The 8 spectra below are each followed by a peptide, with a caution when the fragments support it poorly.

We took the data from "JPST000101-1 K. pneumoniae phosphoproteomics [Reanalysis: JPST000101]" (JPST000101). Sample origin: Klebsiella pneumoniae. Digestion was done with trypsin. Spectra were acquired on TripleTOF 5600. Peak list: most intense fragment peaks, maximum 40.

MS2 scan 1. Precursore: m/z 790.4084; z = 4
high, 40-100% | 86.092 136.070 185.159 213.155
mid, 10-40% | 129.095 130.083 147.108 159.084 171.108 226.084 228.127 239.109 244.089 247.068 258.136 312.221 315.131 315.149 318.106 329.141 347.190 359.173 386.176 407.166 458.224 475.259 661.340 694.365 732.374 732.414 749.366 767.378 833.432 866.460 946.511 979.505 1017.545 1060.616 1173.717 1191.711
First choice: IVVIQDHTATLYNEGGIDMAALTAWQAEK
Match confidence: 90%
Other contenders: none found
Annotation:
y5 661.34
y8 946.51
y6 732.37
y3 347.19
y4-17 458.22
y7 833.43
y4 475.26
y9 1017.55
int TAW 359.17
b11 1191.71

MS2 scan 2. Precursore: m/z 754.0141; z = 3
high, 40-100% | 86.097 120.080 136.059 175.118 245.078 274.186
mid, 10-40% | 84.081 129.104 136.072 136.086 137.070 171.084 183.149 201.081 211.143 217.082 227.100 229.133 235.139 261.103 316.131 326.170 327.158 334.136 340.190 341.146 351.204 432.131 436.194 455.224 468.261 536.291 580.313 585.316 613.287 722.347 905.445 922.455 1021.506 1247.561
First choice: DELPLEQGMPEVAEGEFDVR
Match confidence: 90%
Other contenders: none found
Annotation:
y2 274.19
b2 245.08
immonium L/I 86.10
y1 175.12
immonium F 120.08
int ELP 340.19
y6 722.35
a2 217.08
y4 536.29
int PEV 326.17
y9 1021.51

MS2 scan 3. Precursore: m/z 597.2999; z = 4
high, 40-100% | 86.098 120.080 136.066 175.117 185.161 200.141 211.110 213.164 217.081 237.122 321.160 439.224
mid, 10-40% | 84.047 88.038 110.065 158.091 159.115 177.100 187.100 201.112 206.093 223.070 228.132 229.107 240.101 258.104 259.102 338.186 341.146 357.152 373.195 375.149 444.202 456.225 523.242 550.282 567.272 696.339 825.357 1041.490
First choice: VIFGSTVSVLNLDTDEEQTYR
Match confidence: 60%
Other contenders: none found
Annotation:
immonium L/I 86.10
a2 185.16
immonium F 120.08
y3 439.22
y3-18^2+ 211.11
y1 175.12
y2-17 321.16
y2 338.19
y5 696.34
immonium D 88.04
y1-17 158.09

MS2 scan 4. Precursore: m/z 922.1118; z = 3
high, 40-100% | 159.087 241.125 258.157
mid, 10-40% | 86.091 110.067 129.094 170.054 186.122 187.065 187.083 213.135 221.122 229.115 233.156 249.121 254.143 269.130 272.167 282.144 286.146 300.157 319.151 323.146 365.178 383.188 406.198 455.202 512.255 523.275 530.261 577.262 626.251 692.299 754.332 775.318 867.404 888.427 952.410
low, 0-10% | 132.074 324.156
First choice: WVEGLTFIGESASGHQILM(+15.99)DGNSGDK
Match confidence: 60%
Other contenders: none found
Annotation:
a2 258.16
y6 577.26
y4 406.20
y8-64 775.32
y9 952.41

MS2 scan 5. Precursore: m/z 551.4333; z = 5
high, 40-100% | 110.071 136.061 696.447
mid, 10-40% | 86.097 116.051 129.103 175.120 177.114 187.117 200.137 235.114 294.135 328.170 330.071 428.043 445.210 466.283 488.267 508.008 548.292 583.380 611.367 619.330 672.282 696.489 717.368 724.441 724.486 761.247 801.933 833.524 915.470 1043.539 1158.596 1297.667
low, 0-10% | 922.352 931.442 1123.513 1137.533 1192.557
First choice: no peptide assigned

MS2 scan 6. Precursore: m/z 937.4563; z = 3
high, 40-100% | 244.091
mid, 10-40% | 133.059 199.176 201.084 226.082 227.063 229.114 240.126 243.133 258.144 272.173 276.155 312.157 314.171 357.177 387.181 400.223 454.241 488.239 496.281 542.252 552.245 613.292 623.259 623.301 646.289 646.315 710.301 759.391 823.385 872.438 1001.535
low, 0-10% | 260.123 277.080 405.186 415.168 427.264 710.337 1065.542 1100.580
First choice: no reliable match

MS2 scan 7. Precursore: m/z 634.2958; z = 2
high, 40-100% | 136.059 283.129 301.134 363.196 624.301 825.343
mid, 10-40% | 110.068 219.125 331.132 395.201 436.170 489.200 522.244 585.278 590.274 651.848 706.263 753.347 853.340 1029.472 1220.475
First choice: not identified

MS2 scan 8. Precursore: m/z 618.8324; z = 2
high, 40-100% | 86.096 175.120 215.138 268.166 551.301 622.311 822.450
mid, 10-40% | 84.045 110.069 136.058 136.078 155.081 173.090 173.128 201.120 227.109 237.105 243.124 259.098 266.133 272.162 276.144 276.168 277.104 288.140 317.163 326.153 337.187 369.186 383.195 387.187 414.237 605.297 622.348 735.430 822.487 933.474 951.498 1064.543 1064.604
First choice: ATLESIAFQTR
Match confidence: 95%
Other contenders: none found
Annotation:
immonium L/I 86.10
y7 822.45
y4 551.30
y1 175.12
b3-18 268.17
y8-18 933.47
b2-18 155.08
y8 951.50
immonium E-18 84.05
y2 276.17
y5-17 605.30
b2 173.09
int SIA 272.16